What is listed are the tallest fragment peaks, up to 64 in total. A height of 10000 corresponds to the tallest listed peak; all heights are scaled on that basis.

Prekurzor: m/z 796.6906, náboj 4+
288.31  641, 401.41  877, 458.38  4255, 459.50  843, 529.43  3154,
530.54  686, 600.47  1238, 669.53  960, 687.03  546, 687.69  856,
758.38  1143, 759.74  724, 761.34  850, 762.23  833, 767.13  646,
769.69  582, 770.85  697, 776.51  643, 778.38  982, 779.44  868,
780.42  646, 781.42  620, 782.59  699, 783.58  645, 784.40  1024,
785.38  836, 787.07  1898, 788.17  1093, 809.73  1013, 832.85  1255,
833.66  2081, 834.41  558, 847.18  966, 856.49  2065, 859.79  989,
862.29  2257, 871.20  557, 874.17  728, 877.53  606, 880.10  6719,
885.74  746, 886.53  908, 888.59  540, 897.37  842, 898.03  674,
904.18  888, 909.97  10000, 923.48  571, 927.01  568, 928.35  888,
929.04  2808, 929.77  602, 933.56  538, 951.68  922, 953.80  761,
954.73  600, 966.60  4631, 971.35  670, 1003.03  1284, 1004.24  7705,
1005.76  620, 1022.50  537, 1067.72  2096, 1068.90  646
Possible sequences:
#1 KLIVQPNTRLEGSEVQLVEYEASAAGLIR: 99%
Modified residues: none
Bond coverage: 9 of 28
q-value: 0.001
Protein match: Dipeptidyl peptidase 3 (Dpp3, Q99KK7)
Position in protein: 670-698
Protein's organism: Mus musculus
Annotation: y2+ (288.31); y3+ (401.41); y4+ (458.38); y4+ 13C (459.50); y5+ (529.43); y5+ 13C (530.54); y6+ (600.47); y7-H2O+ or b18+++ (669.53); y8+ (758.38); b7-NH3+ (776.51); b21+++ or y15++ (809.73); b23+++ or y24-H2O+++ (862.29); b8-NH3+ (877.53); b16++ (897.37); b25+++ (909.97); b17++ (953.80); b27+++ (966.60); b28+++ (1004.24); y20++ or b19++ (1067.72)

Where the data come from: The sample is from Mus musculus. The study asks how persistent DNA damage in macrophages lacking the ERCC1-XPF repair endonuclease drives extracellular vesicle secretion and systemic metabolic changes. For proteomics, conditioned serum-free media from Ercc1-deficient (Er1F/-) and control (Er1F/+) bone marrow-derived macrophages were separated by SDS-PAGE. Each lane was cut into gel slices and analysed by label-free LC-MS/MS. Sample details: run type: fraction series; material: bone marrow-derived macrophage conditioned medium; medium: serum-free medium; time: 24 hours culture; extract: SDS-PAGE gel slices, in-gel trypsin digest. Peptides were generated by digestion with trypsin. MS/MS acquired on LTQ Orbitrap. The fragment scans are low resolution (about ±0.5 m/z).